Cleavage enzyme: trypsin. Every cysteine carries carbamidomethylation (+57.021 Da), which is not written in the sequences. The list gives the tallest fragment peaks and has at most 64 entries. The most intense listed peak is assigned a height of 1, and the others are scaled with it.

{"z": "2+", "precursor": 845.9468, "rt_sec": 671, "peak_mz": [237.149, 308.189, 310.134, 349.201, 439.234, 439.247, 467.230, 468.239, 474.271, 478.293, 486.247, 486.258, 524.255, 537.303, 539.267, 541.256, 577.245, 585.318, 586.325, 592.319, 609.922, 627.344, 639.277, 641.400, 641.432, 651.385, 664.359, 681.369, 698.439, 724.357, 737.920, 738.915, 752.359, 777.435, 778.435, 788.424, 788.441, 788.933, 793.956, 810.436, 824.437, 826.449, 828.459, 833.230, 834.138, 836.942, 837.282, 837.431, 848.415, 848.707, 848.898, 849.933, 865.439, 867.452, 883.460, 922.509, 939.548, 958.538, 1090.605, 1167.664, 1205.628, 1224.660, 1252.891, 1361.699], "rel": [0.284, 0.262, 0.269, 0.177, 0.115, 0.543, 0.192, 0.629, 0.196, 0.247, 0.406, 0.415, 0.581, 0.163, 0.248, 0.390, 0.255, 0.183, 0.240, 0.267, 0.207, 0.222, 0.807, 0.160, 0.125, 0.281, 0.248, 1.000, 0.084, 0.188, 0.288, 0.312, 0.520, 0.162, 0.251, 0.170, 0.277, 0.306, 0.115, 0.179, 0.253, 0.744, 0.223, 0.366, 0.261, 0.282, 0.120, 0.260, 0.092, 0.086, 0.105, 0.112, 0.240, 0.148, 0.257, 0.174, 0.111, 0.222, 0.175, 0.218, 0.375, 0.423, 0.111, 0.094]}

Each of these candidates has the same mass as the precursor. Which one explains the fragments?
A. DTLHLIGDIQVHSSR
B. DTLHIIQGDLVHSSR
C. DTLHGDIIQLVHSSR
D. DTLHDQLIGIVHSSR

The answer is DTLHGDIIQLVHSSR, option C.

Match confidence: 0.99
Identified fragments: {"a4": 439.23, "b4": 467.23, "y4-18": 468.24, "y4": 486.25, "b5": 524.26, "y5": 585.32, "b6": 639.28, "y12^2": 681.37, "y13^2": 737.92, "b7": 752.36, "y14^2": 788.44, "y7": 826.45, "precursor-18^2": 836.94, "precursor-17^2": 837.43, "b8": 865.44, "y8-17": 922.51, "y8": 939.55, "y10": 1167.66, "y11": 1224.66}